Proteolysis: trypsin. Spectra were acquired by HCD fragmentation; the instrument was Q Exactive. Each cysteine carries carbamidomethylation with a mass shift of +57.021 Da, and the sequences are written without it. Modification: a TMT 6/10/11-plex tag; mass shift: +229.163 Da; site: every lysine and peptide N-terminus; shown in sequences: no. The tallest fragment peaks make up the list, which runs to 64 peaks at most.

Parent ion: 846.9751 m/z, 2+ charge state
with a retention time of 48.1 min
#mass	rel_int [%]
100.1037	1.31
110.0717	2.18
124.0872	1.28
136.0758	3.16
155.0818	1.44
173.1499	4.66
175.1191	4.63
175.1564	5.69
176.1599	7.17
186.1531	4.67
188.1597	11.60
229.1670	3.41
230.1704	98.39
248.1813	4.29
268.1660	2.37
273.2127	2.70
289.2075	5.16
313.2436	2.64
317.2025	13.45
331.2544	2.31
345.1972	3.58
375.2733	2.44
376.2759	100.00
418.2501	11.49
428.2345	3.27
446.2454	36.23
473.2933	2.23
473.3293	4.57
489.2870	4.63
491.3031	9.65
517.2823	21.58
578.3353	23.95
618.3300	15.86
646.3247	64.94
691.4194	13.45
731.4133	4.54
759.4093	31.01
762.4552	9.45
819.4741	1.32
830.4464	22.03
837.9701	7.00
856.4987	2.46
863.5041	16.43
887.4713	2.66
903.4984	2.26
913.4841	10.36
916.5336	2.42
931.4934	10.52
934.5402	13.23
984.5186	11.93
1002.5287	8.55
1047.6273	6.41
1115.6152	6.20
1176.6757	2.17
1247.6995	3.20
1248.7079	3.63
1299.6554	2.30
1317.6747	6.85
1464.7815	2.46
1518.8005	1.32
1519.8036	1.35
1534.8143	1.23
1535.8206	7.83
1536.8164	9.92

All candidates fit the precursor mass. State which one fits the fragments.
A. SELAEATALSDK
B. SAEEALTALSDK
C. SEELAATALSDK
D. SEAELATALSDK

Answer: D, SEAELATALSDK.

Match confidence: 0.99
Assignments: y1+ 376.2759, y2+ 491.3031, y3+ 578.3353, y4+ 691.4194, y5+ 762.4552, y6+ 863.5041, y7+ 934.5402, y8+ 1047.6273, y9+ 1176.6757, y10+ 1247.6995, b1+ 317.2025, b2+ 446.2454, b3+ 517.2823, b4+ 646.3247, b5+ 759.4093, b6+ 830.4464, b7+ 931.4934, b8+ 1002.5287, b9+ 1115.6152, b11+ 1317.6747, y2-H2O+ 473.2933, y7-H2O+ 916.5336, b2-H2O+ 428.2345, b7-H2O+ 913.4841, b8-H2O+ 984.5186, b11-H2O+ 1299.6554, a1+ 289.2075, a2+ 418.2501, a3+ 489.2870, a4+ 618.3300, a5+ 731.4133, a7+ 903.4984, parent-H2O++ 837.9701, cleaved tag 230.1704, y10+ iso1 1248.7079